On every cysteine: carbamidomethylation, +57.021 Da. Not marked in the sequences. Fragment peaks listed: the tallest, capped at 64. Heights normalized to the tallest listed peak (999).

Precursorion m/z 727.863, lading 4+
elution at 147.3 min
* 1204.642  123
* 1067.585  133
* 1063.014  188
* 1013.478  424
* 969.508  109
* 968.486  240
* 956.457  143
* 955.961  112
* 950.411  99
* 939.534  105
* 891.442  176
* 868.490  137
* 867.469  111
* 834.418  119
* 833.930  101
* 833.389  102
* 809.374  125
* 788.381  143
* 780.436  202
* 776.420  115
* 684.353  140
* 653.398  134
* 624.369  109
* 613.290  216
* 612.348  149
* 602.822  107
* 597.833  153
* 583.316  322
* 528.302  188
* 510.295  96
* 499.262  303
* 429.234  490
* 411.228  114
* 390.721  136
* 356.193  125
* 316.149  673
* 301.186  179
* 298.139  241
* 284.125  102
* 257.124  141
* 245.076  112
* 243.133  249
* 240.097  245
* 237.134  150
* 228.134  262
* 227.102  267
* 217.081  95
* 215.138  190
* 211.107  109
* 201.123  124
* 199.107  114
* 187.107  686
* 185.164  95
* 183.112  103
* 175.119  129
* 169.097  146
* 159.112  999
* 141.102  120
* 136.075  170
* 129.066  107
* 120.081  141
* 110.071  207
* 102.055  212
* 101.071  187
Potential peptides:
1. SVELVQQVDEDDAIYHVTSPALGGHTK: confident
Mods: none
Calculated mass: 2907.4250 Da
Bond coverage: 17 of 26
Source protein: Acyl-coenzyme A thioesterase 11 (ACOT11, Q8WXI4)
Position in protein: 458-484
Organism: Homo sapiens
Precursor neutral mass: 2907.423 Da
Stretches of unproven order: S1-V2, A13-I14, V17-T18, P20-A21, G23-K27
Labelled peaks:
* 1204.642  123 <y12>
* 1067.585  133 <y11>
* 1063.014  188 <y20²⁺>
* 1013.478  424 <y19²⁺>
* 969.508  109 <unassigned>
* 968.486  240 <unassigned>
* 956.457  143 <y18²⁺ 13C>
* 955.961  112 <y18²⁺>
* 950.411  99 <unassigned>
* 939.534  105 <unassigned>
* 891.442  176 <y17²⁺>
* 868.490  137 <unassigned>
* 867.469  111 <y9>
* 834.418  119 <unassigned>
* 833.930  101 <y16²⁺>
* 833.389  102 <unassigned>
* 809.374  125 <unassigned>
* 788.381  143 <unassigned>
* 780.436  202 <y8>
* 776.420  115 <y15²⁺>
* 684.353  140 <y13²⁺>
* 653.398  134 <unassigned>
* 624.369  109 <unassigned>
* 613.290  216 <unassigned>
* 612.348  149 <y6>
* 602.822  107 <y12²⁺>
* 597.833  153 <unassigned>
* 583.316  322 <unassigned>
* 528.302  188 <b5>
* 510.295  96 <b5-H2O>
* 499.262  303 <y5>
* 429.234  490 <b4>
* 411.228  114 <b4-H2O>
* 390.721  136 <y8²⁺>
* 356.193  125 <int(VQQ)>
* 316.149  673 <b3>
* 301.186  179 <unassigned>
* 298.139  241 <b3-H2O>
* 284.125  102 <unassigned>
* 257.124  141 <int(QQ)>
* 245.076  112 <int(DE)>
* 243.133  249 <int(EL)>
* 240.097  245 <unassigned>
* 237.134  150 <int(HV)>
* 228.134  262 <int(VQ)>
* 227.102  267 <unassigned>
* 217.081  95 <int(DE-CO)>
* 215.138  190 <int(EL-CO)>
* 211.107  109 <unassigned>
* 201.123  124 <int(VT)>
* 199.107  114 <unassigned>
* 187.107  686 <b2>
* 185.164  95 <unassigned>
* 183.112  103 <int(VT-H2O)>
* 175.119  129 <unassigned>
* 169.097  146 <b2-H2O>
* 159.112  999 <a2>
* 141.102  120 <unassigned>
* 136.075  170 <Imm-Y>
* 129.066  107 <unassigned>
* 120.081  141 <unassigned>
* 110.071  207 <Imm-H>
* 102.055  212 <Imm-E>
* 101.071  187 <Imm-Q>

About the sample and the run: This one is from Homo sapiens. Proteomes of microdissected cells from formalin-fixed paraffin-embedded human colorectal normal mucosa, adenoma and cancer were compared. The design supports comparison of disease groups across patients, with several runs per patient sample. Experimental condition: material: colorectal tissue, microdissected cells (FFPE); clinical group: adenoma. The protein sample was treated with trypsin for digestion. Fragmentation method: HCD.